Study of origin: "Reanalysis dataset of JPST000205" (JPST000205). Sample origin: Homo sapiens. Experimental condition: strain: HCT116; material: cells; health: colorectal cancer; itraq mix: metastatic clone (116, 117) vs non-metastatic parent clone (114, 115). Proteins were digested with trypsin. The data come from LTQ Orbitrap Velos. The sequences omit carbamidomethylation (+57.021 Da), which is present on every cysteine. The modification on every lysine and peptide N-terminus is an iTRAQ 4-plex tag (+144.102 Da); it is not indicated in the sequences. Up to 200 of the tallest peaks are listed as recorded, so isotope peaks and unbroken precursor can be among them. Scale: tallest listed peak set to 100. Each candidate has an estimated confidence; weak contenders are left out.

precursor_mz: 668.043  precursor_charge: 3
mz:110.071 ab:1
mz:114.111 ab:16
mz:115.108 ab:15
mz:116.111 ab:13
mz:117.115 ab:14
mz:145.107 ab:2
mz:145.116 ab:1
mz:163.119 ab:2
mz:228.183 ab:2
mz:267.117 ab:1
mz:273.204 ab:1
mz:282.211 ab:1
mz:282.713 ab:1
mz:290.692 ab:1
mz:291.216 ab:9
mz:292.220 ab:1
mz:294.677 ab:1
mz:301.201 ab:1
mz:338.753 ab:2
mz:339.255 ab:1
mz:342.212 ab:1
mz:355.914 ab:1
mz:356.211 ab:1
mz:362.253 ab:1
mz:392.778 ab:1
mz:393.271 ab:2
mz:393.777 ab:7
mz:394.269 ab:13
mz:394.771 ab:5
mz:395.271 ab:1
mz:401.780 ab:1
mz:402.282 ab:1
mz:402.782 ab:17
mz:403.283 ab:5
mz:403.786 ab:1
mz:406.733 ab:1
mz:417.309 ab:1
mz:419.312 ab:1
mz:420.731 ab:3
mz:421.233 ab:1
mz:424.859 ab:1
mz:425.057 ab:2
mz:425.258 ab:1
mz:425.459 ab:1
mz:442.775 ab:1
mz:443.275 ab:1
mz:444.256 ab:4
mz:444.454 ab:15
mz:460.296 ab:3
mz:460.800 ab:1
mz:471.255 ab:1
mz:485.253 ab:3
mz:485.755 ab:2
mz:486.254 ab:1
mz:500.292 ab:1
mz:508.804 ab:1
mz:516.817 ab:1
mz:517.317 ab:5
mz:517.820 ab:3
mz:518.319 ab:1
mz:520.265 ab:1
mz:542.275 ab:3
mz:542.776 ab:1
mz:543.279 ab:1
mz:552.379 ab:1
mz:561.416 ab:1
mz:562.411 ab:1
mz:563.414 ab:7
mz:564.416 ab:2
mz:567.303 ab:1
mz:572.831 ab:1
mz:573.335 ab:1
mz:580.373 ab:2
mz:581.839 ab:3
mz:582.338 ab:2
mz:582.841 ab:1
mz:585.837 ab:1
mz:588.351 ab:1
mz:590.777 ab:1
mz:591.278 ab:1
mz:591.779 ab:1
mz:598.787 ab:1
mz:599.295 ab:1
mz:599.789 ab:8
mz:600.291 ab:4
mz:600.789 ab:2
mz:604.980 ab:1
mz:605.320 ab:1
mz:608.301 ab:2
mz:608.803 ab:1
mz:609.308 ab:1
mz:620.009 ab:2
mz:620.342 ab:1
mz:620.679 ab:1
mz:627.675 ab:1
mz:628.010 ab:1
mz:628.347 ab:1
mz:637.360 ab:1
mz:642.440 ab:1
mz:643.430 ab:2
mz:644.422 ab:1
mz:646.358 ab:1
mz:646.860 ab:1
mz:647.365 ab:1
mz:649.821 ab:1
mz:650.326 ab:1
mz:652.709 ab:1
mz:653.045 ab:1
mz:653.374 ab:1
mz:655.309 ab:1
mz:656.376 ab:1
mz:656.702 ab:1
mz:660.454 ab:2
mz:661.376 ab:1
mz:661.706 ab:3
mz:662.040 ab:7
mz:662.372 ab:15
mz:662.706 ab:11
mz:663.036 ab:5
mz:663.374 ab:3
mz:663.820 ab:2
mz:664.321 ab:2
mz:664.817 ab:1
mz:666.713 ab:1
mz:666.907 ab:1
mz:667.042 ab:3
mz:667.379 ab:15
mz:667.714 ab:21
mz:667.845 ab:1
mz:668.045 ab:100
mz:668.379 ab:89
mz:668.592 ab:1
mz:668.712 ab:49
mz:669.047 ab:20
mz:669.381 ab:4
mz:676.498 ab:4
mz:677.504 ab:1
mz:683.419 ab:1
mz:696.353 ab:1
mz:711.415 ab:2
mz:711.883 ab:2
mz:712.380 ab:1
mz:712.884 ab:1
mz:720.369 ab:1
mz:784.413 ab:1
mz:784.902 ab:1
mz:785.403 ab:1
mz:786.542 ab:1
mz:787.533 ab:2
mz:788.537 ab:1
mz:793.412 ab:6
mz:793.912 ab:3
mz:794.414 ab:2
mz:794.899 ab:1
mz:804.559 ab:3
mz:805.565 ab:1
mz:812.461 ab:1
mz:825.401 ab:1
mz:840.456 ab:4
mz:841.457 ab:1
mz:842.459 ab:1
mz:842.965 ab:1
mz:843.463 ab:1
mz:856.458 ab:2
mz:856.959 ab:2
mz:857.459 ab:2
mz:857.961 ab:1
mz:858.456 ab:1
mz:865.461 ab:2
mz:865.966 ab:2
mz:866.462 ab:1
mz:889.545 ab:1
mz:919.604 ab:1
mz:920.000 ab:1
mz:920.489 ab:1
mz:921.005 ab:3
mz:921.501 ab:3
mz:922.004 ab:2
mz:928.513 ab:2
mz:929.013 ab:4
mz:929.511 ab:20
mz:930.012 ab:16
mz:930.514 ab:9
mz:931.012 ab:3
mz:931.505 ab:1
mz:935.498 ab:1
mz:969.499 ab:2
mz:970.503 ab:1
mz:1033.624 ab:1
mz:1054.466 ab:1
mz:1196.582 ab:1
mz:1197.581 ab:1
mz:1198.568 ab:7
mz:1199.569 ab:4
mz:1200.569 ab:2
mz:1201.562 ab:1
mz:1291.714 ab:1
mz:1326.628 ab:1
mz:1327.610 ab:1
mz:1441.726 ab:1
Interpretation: KYMEENDQLKK - secure, 99%
Formula: C77[13C]12H148N20[15N]4O25S
Calculated monoisotopic mass: 2001.1052 Da
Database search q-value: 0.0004
Protein: B-cell receptor-associated protein 31 (BCAP31, P51572)
Residues: 149-159
Neutral mass: 2001.107 Da
Order taken from the database: none
Identified fragments: {"291.216": "y1 +K", "563.414": "y2 +K", "282.211": "y2^2", "676.498": "y3 +L", "338.753": "y3^2", "804.559": "y4 +Q", "402.782": "y4^2", "460.296": "y5^2 +D", "1033.624": "y6 +N", "517.317": "y6^2", "581.839": "y7^2 +E", "1291.714": "y8 +E", "646.358": "y8^2", "711.883": "y9^2 +M", "793.412": "y10^2 +Y", "417.309": "b1 +K", "580.373": "b2 +Y", "290.692": "b2^2", "711.415": "b3 +M", "356.211": "b3^2", "840.456": "b4 +E", "420.731": "b4^2", "969.499": "b5 +E", "485.253": "b5^2", "542.275": "b6^2 +N", "1198.568": "b7 +D", "599.789": "b7^2", "1326.628": "b8 +Q", "663.820": "b8^2", "856.458": "b10^2 +LK", "273.204": "y1-H2O", "786.542": "y4-H2O", "787.533": "y4-NH3", "394.269": "y4-NH3^2", "508.804": "y6-NH3^2", "572.831": "y7-H2O^2", "637.360": "y8-H2O^2", "784.413": "y10-H2O^2", "784.902": "y10-NH3^2", "655.309": "b8-NH3^2", "552.379": "a2", "683.419": "a3", "812.461": "a4", "662.040": "precursor-H2O^3", "662.372": "precursor-NH3^3", "668.045": "precursor^3", "114.111": "tag reporter", "115.108": "tag reporter", "116.111": "tag reporter", "117.115": "tag reporter", "282.713": "y2^2 isotope", "292.220": "y1 isotope", "339.255": "y3^2 isotope", "394.771": "y4-NH3^2 isotope", "395.271": "y4-NH3^2 2nd isotope", "403.283": "y4^2 isotope", "403.786": "y4^2 2nd isotope", "421.233": "b4^2 isotope", "460.800": "y5^2 isotope", "485.755": "b5^2 isotope", "486.254": "b5^2 2nd isotope", "517.820": "y6^2 isotope", "518.319": "y6^2 2nd isotope", "542.776": "b6^2 isotope", "543.279": "b6^2 2nd isotope", "564.416": "y2 isotope", "573.335": "y7-H2O^2 isotope", "582.338": "y7^2 isotope", "582.841": "y7^2 2nd isotope", "600.291": "b7^2 isotope", "600.789": "b7^2 2nd isotope", "646.860": "y8^2 isotope", "647.365": "y8^2 2nd isotope", "662.706": "precursor-NH3^3 isotope", "663.036": "precursor-NH3^3 2nd isotope", "663.374": "precursor-NH3^3 3rd isotope", "664.321": "b8^2 isotope", "664.817": "b8^2 2nd isotope", "668.379": "precursor^3 isotope", "668.712": "precursor^3 2nd isotope", "669.047": "precursor^3 3rd isotope", "677.504": "y3 isotope", "712.380": "y9^2 isotope", "712.884": "y9^2 2nd isotope", "785.403": "y10-NH3^2 isotope", "788.537": "y4-NH3 isotope", "793.912": "y10^2 isotope", "794.414": "y10^2 2nd isotope", "805.565": "y4 isotope", "841.457": "b4 isotope", "842.459": "b4 2nd isotope", "843.463": "b4 3rd isotope", "856.959": "b10^2 isotope", "857.459": "b10^2 2nd isotope", "857.961": "b10^2 3rd isotope", "970.503": "b5 isotope", "1199.569": "b7 isotope", "1200.569": "b7 2nd isotope"}